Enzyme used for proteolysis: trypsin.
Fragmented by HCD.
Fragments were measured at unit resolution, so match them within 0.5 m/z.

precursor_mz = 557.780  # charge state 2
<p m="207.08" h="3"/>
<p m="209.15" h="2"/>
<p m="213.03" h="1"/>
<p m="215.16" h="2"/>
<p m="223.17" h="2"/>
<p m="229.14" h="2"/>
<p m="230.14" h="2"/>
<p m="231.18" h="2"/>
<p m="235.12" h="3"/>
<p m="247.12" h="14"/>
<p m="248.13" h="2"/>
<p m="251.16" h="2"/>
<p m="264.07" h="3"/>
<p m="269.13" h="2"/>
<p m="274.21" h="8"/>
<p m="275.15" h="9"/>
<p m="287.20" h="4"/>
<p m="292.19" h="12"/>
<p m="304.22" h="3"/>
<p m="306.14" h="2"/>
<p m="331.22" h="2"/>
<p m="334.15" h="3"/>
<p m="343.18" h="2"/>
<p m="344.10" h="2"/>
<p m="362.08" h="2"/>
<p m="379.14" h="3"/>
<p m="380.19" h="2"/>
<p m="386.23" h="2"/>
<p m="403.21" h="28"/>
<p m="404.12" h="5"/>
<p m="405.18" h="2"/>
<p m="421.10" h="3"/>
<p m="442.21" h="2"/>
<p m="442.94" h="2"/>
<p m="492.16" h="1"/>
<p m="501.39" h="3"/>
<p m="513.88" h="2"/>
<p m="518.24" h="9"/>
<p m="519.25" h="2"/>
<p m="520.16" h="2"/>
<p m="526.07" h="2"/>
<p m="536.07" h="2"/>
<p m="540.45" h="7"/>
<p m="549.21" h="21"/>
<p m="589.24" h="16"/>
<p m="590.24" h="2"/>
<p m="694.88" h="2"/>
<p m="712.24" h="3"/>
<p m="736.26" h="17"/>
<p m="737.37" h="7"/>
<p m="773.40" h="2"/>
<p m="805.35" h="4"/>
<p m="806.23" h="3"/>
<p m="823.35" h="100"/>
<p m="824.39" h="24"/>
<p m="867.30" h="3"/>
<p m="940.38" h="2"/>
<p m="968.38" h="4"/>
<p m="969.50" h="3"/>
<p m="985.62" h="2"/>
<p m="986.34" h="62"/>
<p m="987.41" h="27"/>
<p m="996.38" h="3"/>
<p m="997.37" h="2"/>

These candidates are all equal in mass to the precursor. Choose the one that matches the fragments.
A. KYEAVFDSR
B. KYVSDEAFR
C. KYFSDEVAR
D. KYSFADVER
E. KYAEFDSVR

D fits best. Matched b and y ions: 7 for A, 5 for B, 7 for C, 13 for D and 8 for E.

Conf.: near certain
Annotated peaks: 264.07 (a2), 274.21 (b2-H2O), 275.15 (b2-NH3), 287.20 (y2-NH3), 292.19 (b2), 304.22 (y2), 379.14 (b3), 403.21 (y3), 404.12 (y3 M+1), 518.24 (y4), 519.25 (y4 M+1), 526.07 (b4), 589.24 (y5), 590.24 (y5 M+1), 712.24 (b6), 736.26 (y6), 737.37 (y6 M+1), 805.35 (y7-H2O), 823.35 (y7), 824.39 (y7 M+1), 968.38 (y8-H2O), 986.34 (y8), 987.41 (y8 M+1)